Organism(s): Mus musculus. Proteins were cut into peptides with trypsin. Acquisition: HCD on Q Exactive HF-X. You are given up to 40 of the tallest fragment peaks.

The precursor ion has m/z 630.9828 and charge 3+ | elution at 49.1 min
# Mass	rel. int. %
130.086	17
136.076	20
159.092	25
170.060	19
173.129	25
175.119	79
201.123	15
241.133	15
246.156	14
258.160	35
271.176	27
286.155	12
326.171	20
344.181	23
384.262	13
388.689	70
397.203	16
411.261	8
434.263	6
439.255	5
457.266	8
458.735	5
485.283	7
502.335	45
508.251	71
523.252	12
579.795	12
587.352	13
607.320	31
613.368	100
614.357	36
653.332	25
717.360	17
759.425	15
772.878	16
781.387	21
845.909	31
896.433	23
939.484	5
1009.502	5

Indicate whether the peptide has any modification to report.
The answer is no.

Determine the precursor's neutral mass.
In daltons, 1889.927, from (m/z − 1.00728) × 3.

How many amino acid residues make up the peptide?
15 amino acid residues.

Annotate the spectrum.
y_1 +R 175.12; y_7++ 458.74; y_8++ +E 523.25; y_9++ +I 579.80; y_10++ +F 653.33; y_11++ +Q 717.36; y_12++ +Q 781.39; y_13++ +E 845.91; y_14++ +T 896.43; b_2 +VT 201.12; y_2-NH3 286.16; y_12-NH3++ 772.88; a_2 173.13

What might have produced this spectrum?
VTEQQFIELDDNRQR
Estimated confidence: 99%

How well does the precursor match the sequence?
Taking 630.9817 as the calculated m/z, the error equals +1.8 ppm.

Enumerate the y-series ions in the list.
y1, y7, y8, y9, y10, y11, y12, y13 and y14.